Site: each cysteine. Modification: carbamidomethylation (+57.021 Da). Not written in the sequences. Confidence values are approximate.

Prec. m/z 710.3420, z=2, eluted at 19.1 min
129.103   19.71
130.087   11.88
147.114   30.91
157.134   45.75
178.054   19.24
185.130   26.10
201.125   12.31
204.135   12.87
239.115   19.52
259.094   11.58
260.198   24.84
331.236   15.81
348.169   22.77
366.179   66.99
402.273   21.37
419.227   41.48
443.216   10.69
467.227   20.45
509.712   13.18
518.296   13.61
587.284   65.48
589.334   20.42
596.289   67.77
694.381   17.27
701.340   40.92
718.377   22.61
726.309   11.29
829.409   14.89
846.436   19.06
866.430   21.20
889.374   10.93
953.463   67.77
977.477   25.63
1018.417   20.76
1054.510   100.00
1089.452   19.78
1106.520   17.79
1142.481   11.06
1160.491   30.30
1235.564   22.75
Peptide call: DLHTSGDYEAALK (confidence 99%)
Chemical formula: C61H94N16O23; Mass error: +1.2 ppm; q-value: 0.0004; Residues whose order the peaks leave open: D1-L2, G6-D7
Labelled peaks: 1054.510 y10 | 596.289 y11(2+) | 953.463 y9 | 366.179 b3 | 587.284 y11-H2O(2+) | 157.134 internal AL-CO | 701.340 parent-H2O(2+) | 147.114 y1 | 1160.491 b11 | 185.130 internal AL | 260.198 y2 | 348.169 b3-H2O | 402.273 y4 | 866.430 y8 | 1018.417 b9 | 467.227 b4 | 1089.452 b10 | 129.103 y1-H2O | 239.115 internal HT | 694.381 y6 | 331.236 y3 | 509.712 b9(2+) | 201.125 a2 | 130.087 y1-NH3 | 726.309 b7 | 1142.481 b11-H2O | 889.374 b8

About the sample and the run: Material from Candidatus Kuenenia stuttgartensis was analysed. Sample conditions: run type: fraction series; strain: CSTR1; material: cell extract; extract: size exclusion fraction F18 (0.5 mL); fraction: F18. The digestion used trypsin. Acquisition details: instrument Orbitrap Fusion, fragmentation HCD.